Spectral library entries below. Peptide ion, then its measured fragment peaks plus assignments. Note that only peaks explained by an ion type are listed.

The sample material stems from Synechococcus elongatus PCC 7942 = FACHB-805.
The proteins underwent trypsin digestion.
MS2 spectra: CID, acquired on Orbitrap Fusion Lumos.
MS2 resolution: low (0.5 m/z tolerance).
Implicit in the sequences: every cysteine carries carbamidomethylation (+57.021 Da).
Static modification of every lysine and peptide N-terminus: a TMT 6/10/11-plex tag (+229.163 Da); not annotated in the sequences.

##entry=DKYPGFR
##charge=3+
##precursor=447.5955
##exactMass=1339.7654
m/z;height;label
158.1;193;y1-17
175.0;610;y1
345.2;263;b1
351.9;171;b2(2+)
433.4;823;b3(2+)
476.3;214;y4
499.0;663;y6(2+)
501.3;151;b5-18(2+)
510.4;942;b5(2+)
583.8;1000;b6(2+)
END
Estimated probability: 0.98

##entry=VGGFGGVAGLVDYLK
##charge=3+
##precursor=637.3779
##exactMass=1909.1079
m/z;height;label
329.3;79;b1
376.3;1000;y1
377.3;202;y1 M+1
437.8;43;b8(2+)
466.2;53;b9(2+)
489.5;430;y2
490.5;139;y2 M+1
523.0;525;b10(2+)
572.5;616;b11(2+)
619.5;120;a5
652.5;134;y3
653.5;45;y3 M+1
711.7;649;b13(2+)
767.8;869;b14(2+)
803.5;60;b7
866.6;90;y5
867.6;50;y5 M+1
874.5;52;b8
931.6;93;b9
932.6;46;b9 M+1
1044.7;73;b10
1258.8;55;b12
END
Estimated probability: 0.99

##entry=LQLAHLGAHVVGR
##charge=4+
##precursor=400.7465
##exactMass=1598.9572
m/z;height;label
232.1;138;y2
284.3;76;y5(2+)
331.2;558;y3
348.2;149;y7(2+)
391.0;445;b9(3+)
430.3;360;y4
431.3;69;y4 M+1
471.4;107;b2
473.5;502;y9(2+)
517.5;439;b8(2+)
584.4;175;b3
586.0;1000;b9(2+)
655.6;154;b4
END
Estimated probability: 0.99